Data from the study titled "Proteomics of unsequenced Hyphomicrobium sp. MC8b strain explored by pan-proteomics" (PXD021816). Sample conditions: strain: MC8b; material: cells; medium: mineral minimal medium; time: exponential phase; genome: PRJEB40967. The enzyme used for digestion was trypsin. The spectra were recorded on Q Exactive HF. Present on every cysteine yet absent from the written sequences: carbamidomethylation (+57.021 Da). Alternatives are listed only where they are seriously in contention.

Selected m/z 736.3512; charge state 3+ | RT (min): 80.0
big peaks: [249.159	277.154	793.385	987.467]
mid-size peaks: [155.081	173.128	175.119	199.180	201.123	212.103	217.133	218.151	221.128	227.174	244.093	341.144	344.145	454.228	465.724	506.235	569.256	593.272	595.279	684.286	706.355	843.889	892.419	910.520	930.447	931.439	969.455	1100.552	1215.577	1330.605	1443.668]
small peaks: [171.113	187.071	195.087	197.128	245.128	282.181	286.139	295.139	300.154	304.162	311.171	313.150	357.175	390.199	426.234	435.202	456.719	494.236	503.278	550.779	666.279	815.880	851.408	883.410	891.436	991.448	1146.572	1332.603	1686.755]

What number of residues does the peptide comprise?
Residue count: 20.

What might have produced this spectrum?
YIFPGGELDDIGHSIAAM(+15.99)ER
Chance of being right: 99%

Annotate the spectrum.
175.119 -> y1, 304.162 -> y2, 593.272 -> y5, 706.355 -> y6, 793.385 -> y7, 930.447 -> y8, 465.724 -> y8++, 987.467 -> y9, 494.236 -> y9++, 1100.552 -> y10, 550.779 -> y10++, 1215.577 -> y11, 1330.605 -> y12, 843.889 -> y16++, 892.419 -> y17++, 595.279 -> y17+++, 277.154 -> b2, 456.719 -> y8-H2O++, 969.455 -> y9-H2O, 883.410 -> y17-H2O++, 249.159 -> a2, 155.081 -> int PG, 171.113 -> int IG, 173.128 -> int SI-CO, 187.071 -> int GE, 195.087 -> int GH, 201.123 -> int SI, 212.103 -> int PGG, 217.133 -> int FP-CO, 244.093 -> int GGE, 245.128 -> int FP, 286.139 -> int DIG, 300.154 -> int GEL, 341.144 -> int PGGE, 344.145 -> int LDD, 357.175 -> int GGEL, 454.228 -> int PGGEL, 569.256 -> int PGGELD